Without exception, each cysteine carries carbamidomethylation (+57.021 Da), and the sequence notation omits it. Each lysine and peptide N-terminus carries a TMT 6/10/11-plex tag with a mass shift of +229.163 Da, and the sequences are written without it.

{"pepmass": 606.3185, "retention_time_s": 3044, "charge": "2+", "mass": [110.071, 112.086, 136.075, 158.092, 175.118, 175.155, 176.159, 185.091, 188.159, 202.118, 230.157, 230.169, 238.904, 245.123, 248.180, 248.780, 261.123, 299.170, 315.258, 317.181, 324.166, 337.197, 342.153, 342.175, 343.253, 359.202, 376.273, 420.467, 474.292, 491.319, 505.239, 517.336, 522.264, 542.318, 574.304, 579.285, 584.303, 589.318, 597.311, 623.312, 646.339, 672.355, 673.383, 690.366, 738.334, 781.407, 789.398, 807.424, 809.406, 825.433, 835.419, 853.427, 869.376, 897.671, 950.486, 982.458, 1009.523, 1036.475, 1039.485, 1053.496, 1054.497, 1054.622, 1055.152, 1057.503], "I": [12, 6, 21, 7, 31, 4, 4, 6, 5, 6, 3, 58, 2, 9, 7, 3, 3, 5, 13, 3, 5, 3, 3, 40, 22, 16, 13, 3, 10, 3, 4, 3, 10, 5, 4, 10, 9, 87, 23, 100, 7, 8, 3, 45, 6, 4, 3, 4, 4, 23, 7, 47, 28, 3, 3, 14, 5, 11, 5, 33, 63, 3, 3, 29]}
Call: LMDTYPSR (very high)
Monoisotopic mass: 1210.6219 Da | Precursor error: +0.5 ppm | Cleavages seen: 7 of 7 | Precursor neutral mass: 1210.622 Da
Explained peaks: immonium R-17 112.086, immonium Y 136.075, y1-17 158.092, y1 175.118, PS internal 185.091, cleaved tag 230.169, y2-17 245.123, YP internal 261.123, a1 315.258, y3-17 342.175, b1 343.253, y3 359.202, b2 474.292, y4-17 505.239, y4 522.264, b3 589.318, prec-18^2 597.311, y5 623.312, b4-18 672.355, b4 690.366, y6 738.334, a5 825.433, b5-18 835.419, b5 853.427, y7 869.376, b6 950.486

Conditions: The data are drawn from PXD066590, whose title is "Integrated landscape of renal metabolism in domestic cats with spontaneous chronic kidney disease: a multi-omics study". The sample was sourced from Felis catus. Sample details: material: kidney cortex. Peptides were produced with trypsin as the protease. Instrument for these spectra: Orbitrap Fusion Lumos.